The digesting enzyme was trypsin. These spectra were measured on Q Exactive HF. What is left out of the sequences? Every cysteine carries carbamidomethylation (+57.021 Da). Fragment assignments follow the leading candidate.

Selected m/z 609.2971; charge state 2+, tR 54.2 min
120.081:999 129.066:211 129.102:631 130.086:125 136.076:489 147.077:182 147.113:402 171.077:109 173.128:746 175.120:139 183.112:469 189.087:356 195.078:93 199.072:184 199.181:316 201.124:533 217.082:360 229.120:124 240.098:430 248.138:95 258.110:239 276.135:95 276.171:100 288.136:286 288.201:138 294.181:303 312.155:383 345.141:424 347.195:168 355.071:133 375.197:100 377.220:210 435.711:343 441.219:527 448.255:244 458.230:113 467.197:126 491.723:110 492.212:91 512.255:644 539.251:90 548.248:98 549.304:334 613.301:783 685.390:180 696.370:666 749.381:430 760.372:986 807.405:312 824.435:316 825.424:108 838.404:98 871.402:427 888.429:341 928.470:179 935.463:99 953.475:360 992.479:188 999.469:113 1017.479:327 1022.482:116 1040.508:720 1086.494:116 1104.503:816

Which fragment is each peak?
y_1 147.11, y_2 294.18, y_3 441.22, y_4 512.26, y_5 613.30, y_6 760.37, y_7 888.43, y_8 1017.48, y_9 1104.50, b_2 201.12, b_4 458.23, y_1-H2O 129.10, y_1-NH3 130.09, y_2-H2O 276.17, y_3-CH4SO 377.22, y_4-CH4SO 448.26, y_5-CH4SO 549.30, y_6-CH4SO 696.37, y_7-CH4SO 824.44, y_7-NH3 871.40, y_7-H2O 2+ 435.71, y_8-CH4SO 953.48, y_8-H2O 999.47, y_9-CH4SO 1040.51, y_9-H2O 1086.49, b_2-H2O 183.11, b_3-H2O 312.16, a_2 173.13, int SE-CO 189.09, int SE-H2O 199.07, int SE 217.08, int EQ-H2O 240.10, int QF-CO 248.14, int EQ 258.11, int QF 276.14, int SEQ 345.14, int FTAM[Oxidation] 467.20, int SEQF 492.21, immonium F 120.08

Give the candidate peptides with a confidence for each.
1. ISEQFTAM[Oxidation]FK 99%

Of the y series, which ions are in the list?
y1, y2, y3, y4, y5, y6, y7, y8 and y9.

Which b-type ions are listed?
b2 and b4.

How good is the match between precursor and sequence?
-0.1 ppm, based on a calculated m/z of 609.2972.

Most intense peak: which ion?
The ion immonium F accounts for m/z 120.081: the immonium ion of phenylalanine.